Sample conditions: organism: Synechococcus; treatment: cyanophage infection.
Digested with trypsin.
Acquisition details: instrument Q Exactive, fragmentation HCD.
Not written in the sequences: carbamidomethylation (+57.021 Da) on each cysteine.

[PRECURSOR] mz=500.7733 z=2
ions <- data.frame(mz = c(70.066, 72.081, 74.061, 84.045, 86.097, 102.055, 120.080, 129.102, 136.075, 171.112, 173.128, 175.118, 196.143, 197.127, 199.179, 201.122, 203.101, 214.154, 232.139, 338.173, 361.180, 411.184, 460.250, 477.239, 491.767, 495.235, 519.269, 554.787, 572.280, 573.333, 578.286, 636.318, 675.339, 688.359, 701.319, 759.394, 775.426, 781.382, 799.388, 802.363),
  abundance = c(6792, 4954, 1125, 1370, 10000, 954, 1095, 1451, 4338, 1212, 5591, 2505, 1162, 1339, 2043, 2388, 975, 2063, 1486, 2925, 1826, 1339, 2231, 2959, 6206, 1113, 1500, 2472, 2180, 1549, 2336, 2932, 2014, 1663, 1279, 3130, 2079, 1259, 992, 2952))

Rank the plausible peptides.
QLADLVEGR
Probability: 0.99
Lower-ranked matches: none

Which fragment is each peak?
72.081 immonium V
84.045 immonium E-H2O
86.097 immonium L/I
102.055 immonium E
175.118 y1
214.154 a2
232.139 y2
361.180 y3
411.184 b4-NH3
460.250 y4
491.767 precursor-H2O(2+)
573.333 y5
688.359 y6
759.394 y7

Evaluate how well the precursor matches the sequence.
A theoretical m/z of 500.7747 puts the error at -2.9 ppm.

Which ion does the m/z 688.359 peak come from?
The m/z 688.359 peak is y6, meaning the last 6 residues (DLVEGR), charge 1+.

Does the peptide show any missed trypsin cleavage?
No missed cleavages.